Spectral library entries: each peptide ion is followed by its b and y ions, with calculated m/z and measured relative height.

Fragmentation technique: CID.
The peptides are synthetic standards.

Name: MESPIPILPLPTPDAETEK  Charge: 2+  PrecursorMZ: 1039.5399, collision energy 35
348.122   17 "b3"
377.203   11 "y3"
445.175   23 "b4"
494.235   13 "y9++"
506.246   31 "y4"
550.777   4 "y10++"
558.259   154 "b5"
577.283   27 "y5"
655.312   25 "b6"
692.310   9 "y6"
712.388   31 "y13++"
760.914   264 "y14++"
768.396   179 "b7"
789.362   108 "y7"
817.456   21 "y15++"
865.982   106 "y16++"
881.480   387 "b8"
890.410   28 "y8"
909.498   277 "y17++"
978.533   50 "b9"
987.463   281 "y9"
1091.617   108 "b10"
1100.547   35 "y10"
1188.670   18 "b11"
1197.600   1000 "y11"
1289.717   77 "b12"
1310.684   346 "y12"
1386.770   5 "b13"
1423.768   18 "y13"
1501.797   14 "b14"
1520.821   590 "y14"
1572.834   10 "b15"
1633.905   5 "y15"
1701.877   18 "b16"
1730.958   7 "y16"
1802.924   7 "b17"
1817.990   4 "y17"
1931.967   11 "b18"

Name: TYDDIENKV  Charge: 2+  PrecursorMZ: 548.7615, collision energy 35
245.137   1 "y4++"
246.181   37 "y2"
265.118   275 "b2"
301.679   1 "y5++"
359.193   2 "y6++"
360.224   108 "y3"
380.145   115 "b3"
416.706   9 "y7++"
489.267   197 "y4"
490.222   181 "b8++"
495.172   77 "b4"
498.238   41 "y8++"
602.351   83 "y5"
608.256   127 "b5"
717.378   165 "y6"
737.299   94 "b6"
832.405   1000 "y7"
851.342   71 "b7"
979.437   98 "b8"
995.468   19 "y8"

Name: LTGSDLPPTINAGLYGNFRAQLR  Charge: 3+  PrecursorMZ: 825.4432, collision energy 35
244.153   2 "y4++"
272.160   1 "b3"
288.203   2 "y2"
322.204   2 "y5++"
359.193   3 "b4"
416.262   2 "y3"
474.219   22 "b5"
481.270   2 "y8++"
487.299   8 "y4"
587.304   65 "b6"
619.344   2 "y10++"
643.400   7 "y5"
647.854   5 "y11++"
683.373   11 "y12++"
684.356   6 "b7"
740.394   27 "y13++"
781.409   37 "b8"
790.468   21 "y6"
796.936   149 "y14++"
847.460   11 "y15++"
882.457   7 "b9"
895.987   68 "y16++"
904.511   3 "y7"
944.513   1000 "y17++"
961.533   9 "y8"
994.515   4 "b19++"
995.541   12 "b10"
1001.055   125 "y18++"
1058.568   52 "y19++"
1094.063   5 "b21++"
1102.085   17 "y20++"
1124.596   11 "y9"
1130.595   106 "y21++"
1150.605   8 "b22++"
1180.621   8 "b12"
1181.119   8 "y22++"
1237.642   2 "b13"
1237.680   2 "y10"
1294.702   2 "y11"
1365.739   5 "y12"

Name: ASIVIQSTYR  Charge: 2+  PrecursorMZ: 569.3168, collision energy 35
175.119   22 "y1"
272.160   158 "b3"
338.182   311 "y2"
371.229   462 "b4"
384.206   18 "y6++"
433.740   27 "y7++"
439.230   207 "y3"
484.313   472 "b5"
490.282   460 "y8++"
526.262   588 "y4"
533.798   22 "y9++"
612.372   240 "b6"
654.321   797 "y5"
699.404   106 "b7"
767.405   1000 "y6"
800.451   96 "b8"
866.473   502 "y7"
963.515   28 "b9"
979.557   47 "y8"
1066.589   1 "y9"

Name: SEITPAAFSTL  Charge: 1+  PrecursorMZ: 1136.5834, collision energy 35
320.182   1 "y3"
330.166   2 "b3"
431.214   21 "b4"
467.250   7 "y4"
528.266   7 "b5"
538.287   25 "y5"
599.304   56 "b6"
609.324   6 "y6"
670.341   310 "b7"
706.377   1000 "y7"
807.425   341 "y8"
817.409   576 "b8"
904.441   332 "b9"
920.509   81 "y9"
1005.489   415 "b10"
1049.551   1 "y10"

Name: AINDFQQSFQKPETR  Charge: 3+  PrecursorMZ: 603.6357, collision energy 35
175.119   3 "y1"
185.128   147 "b2"
203.108   1 "y3++"
251.635   9 "y4++"
276.167   109 "y2"
299.171   79 "b3"
315.682   57 "y5++"
379.711   24 "y6++"
405.209   6 "y3"
414.198   107 "b4"
453.246   3 "y7++"
496.762   311 "y8++"
502.262   148 "y4"
561.267   483 "b5"
624.820   334 "y10++"
630.357   17 "y5"
654.323   11 "b11++"
689.325   78 "b6"
698.354   460 "y11++"
702.849   1 "b12++"
755.868   1000 "y12++"
758.416   37 "y6"
767.370   65 "b13++"
817.384   59 "b7"
869.431   27 "y14++"
904.416   29 "b8"
905.484   21 "y7"
992.516   4 "y8"
1051.484   8 "b9"
1120.575   4 "y9"
1179.543   20 "b10"
1248.633   2 "y10"
1307.638   4 "b11"
1395.702   1 "y11"

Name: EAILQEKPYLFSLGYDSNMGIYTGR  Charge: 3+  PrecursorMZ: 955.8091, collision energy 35
305.171   3 "y5++"
314.171   32 "b3"
333.188   119 "y3"
399.202   25 "y7++"
427.255   25 "b4"
455.256   9 "b8++"
456.224   12 "y8++"
496.251   775 "y4"
555.314   152 "b5"
557.253   22 "y10++"
593.329   15 "b10++"
609.336   130 "y5"
666.357   501 "y6"
667.296   339 "y12++"
684.356   102 "b6"
710.380   91 "b12++"
723.838   97 "y13++"
767.354   272 "y14++"
795.432   229 "b14++"
797.397   256 "y7"
812.451   82 "b7"
840.888   83 "y15++"
876.964   184 "b15++"
897.430   85 "y16++"
909.504   50 "b8"
911.440   420 "y8"
934.477   380 "b16++"
977.993   63 "b17++"
978.962   91 "y17++"
998.472   305 "y9"
1027.488   105 "y18++"
1035.015   219 "b18++"
1072.567   96 "b9"
1091.536   140 "y19++"
1113.499   407 "y10"
1156.057   101 "y20++"
1185.588   1000 "b21++"
1185.651   1000 "b10"
1220.086   55 "y21++"
1276.563   229 "y11"
1276.628   229 "y22++"
1332.720   167 "b11"
1333.170   167 "y23++"
1333.584   386 "y12"
1346.154   28 "b24++"
1368.689   61 "y24++"
1419.752   44 "b12"
1446.668   47 "y13"
1532.836   58 "b13"
1533.700   107 "y14"
1589.857   34 "b14"
1680.769   9 "y15"
1752.921   7 "b15"
1793.853   4 "y16"
1867.948   3 "b16"
1956.916   3 "y17"

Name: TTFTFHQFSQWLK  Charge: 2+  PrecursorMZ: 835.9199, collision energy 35
260.197   41 "y2"
350.171   17 "b3"
368.177   8 "b6++"
432.206   4 "b7++"
446.276   147 "y3"
451.219   39 "b4"
468.751   3 "y7++"
537.280   157 "y8++"
549.256   12 "b9++"
574.335   64 "y4"
598.287   30 "b5"
610.814   100 "y9++"
613.285   12 "b10++"
661.338   552 "y10++"
661.367   552 "y5"
706.325   139 "b11++"
735.346   1000 "b6"
762.867   91 "b12++"
785.396   116 "y12++"
808.435   474 "y6"
863.405   195 "b7"
936.494   440 "y7"
1010.473   187 "b8"
1073.553   834 "y8"
1097.505   75 "b9"
1220.621   272 "y9"
1225.564   222 "b10"
1321.669   146 "y10"
1411.643   165 "b11"
1468.737   50 "y11"
1524.727   181 "b12"
1569.785   1 "y12"

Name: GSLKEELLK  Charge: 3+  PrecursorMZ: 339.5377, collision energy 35
145.061   92 "b2"
147.113   15 "y1"
187.144   9 "y3++"
193.624   2 "b4++"
251.665   2 "y4++"
258.145   12 "b3"
260.197   44 "y2"
316.187   10 "y5++"
322.666   40 "b6++"
373.281   37 "y3"
379.208   20 "b7++"
380.234   90 "y6++"
386.240   4 "b4"
435.750   15 "b8++"
436.776   1000 "y7++"
480.292   32 "y8++"
502.324   10 "y4"
515.282   5 "b5"
631.366   9 "y5"
644.325   14 "b6"
757.409   2 "b7"
759.461   1 "y6"
872.545   1 "y7"